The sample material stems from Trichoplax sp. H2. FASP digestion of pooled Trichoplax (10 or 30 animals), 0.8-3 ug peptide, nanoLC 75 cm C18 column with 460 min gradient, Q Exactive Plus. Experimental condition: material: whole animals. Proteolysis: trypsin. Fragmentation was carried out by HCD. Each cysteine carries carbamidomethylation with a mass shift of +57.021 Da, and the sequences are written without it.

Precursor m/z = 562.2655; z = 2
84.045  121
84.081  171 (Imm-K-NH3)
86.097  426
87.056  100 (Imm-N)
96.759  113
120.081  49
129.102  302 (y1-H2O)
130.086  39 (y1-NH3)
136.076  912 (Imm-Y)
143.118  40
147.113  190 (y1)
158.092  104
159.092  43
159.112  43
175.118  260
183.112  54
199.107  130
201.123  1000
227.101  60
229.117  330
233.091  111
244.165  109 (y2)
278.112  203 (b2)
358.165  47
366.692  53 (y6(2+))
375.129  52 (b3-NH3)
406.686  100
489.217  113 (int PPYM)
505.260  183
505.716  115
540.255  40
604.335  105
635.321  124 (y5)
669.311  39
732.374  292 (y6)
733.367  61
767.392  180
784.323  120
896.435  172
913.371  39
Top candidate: YNNPPYMPK
Estimated confidence: confident, 99%
Modifications: none
Chemical formula: C52H74N12O14S
Backbone bonds with an ion: 5 of 8
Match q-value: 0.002